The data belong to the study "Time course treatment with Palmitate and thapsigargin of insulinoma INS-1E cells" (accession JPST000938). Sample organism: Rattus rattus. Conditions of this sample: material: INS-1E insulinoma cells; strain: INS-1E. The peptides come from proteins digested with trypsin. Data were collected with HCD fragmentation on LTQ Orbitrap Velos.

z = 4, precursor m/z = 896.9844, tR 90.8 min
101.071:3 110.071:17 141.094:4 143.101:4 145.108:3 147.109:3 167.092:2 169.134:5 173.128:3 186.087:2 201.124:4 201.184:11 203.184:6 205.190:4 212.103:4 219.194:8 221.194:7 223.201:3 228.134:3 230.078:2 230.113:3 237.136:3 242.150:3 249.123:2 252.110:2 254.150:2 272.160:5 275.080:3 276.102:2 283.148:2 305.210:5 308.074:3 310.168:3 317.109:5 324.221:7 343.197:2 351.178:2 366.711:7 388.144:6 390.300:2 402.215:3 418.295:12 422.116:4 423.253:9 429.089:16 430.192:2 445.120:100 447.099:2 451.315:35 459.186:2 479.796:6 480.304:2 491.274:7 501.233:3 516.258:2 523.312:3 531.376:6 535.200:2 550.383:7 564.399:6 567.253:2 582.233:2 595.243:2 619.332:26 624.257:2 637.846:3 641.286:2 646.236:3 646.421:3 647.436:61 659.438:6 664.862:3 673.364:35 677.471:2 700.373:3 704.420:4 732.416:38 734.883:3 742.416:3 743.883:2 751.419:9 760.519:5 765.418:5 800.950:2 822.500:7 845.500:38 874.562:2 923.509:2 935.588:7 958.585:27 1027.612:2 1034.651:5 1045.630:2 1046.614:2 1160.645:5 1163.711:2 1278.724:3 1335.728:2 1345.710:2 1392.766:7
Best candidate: (itraq8)-GEQILLSDNAASLAVQTFLQM(ox)C(cam)NLPVK(itraq8)
Probability correct: 0.99
Modifications: an iTRAQ 8-plex tag on the N-terminus, oxidation on M21, carbamidomethylation on C22 and an iTRAQ 8-plex tag on K27 | Formula: C143[13C]14H262N40[15N]2O48S2 | Theoretical neutral mass: 3583.9203 Da | Precursor mass error: -3.3 ppm | Explained intensity: 42% | Protein match: Metaxin 2 (Mtx2, A0A8I5ZX94) | Location: 30-56 | Stretches of unproven order: G1-E2, S7-D8, N9-A10, A11-C22
What each peak is:
y1 +K(itraq8): 451.315
y2 +V: 550.383
y3 +P: 647.436
y3++: 324.221
y4 +L: 760.519
y5 +N: 874.562
b2 +(itraq8)-GE: 491.274
b3 +Q: 619.332
b4 +I: 732.416
b5 +L: 845.500
b6 +L: 958.585
b8 +SD: 1160.645
b10 +NA: 1345.710
b7-H2O: 1027.612
a4: 704.420
int(AAS-H2O): 212.103
int(AAS): 230.113
int(ASL-H2O): 254.150
int(ASL): 272.160
int(SDN): 317.109
int(AASL): 343.197
int(SDNA): 388.144
int(M(ox)C(cam)N): 422.116
int(LSDN): 430.192
int(M(ox)C(cam)NL): 535.200
Q immonium: 101.071
intact tag: 305.210